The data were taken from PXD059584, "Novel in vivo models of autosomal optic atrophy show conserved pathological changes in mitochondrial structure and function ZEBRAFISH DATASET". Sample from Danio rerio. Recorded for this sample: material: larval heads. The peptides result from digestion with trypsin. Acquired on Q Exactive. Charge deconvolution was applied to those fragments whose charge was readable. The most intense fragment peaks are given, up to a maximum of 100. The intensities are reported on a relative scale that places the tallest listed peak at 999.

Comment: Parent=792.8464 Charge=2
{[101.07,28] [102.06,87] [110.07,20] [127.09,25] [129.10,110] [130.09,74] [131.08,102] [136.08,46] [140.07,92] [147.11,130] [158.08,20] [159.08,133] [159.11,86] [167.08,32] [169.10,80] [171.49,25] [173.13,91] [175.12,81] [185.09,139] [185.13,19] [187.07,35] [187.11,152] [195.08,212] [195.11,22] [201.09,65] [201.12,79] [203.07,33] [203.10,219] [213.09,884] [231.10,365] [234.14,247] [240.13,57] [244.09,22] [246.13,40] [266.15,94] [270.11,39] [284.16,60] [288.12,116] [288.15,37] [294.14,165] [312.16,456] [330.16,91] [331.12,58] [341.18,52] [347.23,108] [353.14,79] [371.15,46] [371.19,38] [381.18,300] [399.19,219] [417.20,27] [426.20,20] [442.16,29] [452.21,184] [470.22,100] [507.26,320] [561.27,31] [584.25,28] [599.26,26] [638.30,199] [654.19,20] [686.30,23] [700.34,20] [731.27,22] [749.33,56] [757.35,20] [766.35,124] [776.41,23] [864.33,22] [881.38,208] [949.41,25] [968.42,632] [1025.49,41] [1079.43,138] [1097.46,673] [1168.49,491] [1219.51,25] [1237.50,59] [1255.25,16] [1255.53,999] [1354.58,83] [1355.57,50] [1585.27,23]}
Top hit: ETVSAESDQMC[Carbamidomethyl]LSK
How sure: firm, 99%
Other contenders: none found
Modified residues: carbamidomethylation on C11 | Chemical formula: C62H105N17O27S2 | Error: -1.6 ppm | Intensity explained: 77% | Bonds covered: 12 of 13 | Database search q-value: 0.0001 | From protein: Elongation factor 2b (eef2b, Q6P3J5) | Species: Danio rerio | Neutral mass: 1583.678 Da | Residues the ladder does not order: E1-T2
Fragment assignments: y1 = 147.11, y2 = 234.14, y3 = 347.23, y4 = 507.26, y5 = 638.30, y6 = 766.35, y7 = 881.38, y8 = 968.42, y9 = 1097.46, y10 = 1168.49, y11 = 1255.53, y12 = 1354.58, b2 = 231.10, b3 = 330.16, b4 = 417.20, y1-18 = 129.10, y1-17 = 130.09, y6-17 = 749.33, y11-18 = 1237.50, b2-18 = 213.09, b3-18 = 312.16, b4-18 = 399.19, b5-18 = 470.22, b6-18 = 599.26, b7-18 = 686.30, a1 = 102.06, a2 = 203.10, internal-SA-28 = 131.08, internal-SA = 159.08, internal-VS-28 = 159.11, internal-VS-18 = 169.10, internal-TV-28 = 173.13, internal-VS = 187.11, internal-AE = 201.09, internal-TV = 201.12, internal-SD = 203.07, internal-DQ = 244.09, internal-SAE-18 = 270.11, internal-SAE = 288.12, internal-TVS = 288.15, internal-SDQ = 331.12, imm. Q = 101.07